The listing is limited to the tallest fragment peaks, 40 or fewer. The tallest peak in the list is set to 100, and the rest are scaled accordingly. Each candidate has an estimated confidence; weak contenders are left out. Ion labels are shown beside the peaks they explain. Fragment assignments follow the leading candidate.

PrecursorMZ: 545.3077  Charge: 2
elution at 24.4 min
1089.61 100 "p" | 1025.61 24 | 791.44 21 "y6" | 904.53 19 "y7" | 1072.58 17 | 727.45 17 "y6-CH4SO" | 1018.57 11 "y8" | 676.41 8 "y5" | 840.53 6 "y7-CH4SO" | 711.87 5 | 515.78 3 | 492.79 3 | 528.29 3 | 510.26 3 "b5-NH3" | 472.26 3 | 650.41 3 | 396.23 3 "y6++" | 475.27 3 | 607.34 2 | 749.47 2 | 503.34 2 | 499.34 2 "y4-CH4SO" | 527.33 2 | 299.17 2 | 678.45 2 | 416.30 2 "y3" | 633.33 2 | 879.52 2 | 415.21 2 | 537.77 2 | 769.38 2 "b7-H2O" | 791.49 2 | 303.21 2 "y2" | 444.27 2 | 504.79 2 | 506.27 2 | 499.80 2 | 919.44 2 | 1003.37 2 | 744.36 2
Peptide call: ANLDIM(+15.99)IKR (99%)
Modifications: oxidation on M6; Calculated monoisotopic mass: 1088.6012 Da; Precursor mass error: -0.3 ppm; Bonds covered: 6 of 8

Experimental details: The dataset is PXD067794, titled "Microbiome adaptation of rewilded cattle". The sample was taken from Bos taurus. The study examines the gut microbiome of a herd of rewilded cattle foraging on forest plants, grasses and seaweeds, using metagenomics, metaproteomics and plant DNA sequencing. Faecal samples from one collection period were analysed by metaproteomics to see which forages are digested and how microbial functions look. Sample details: material: feces; setting: rewilded free-ranging herd, forest and coastal foraging; extract: microbial cell protein, in-gel tryptic digest. Peptides were generated by digestion with trypsin. Acquisition was done on timsTOF Pro.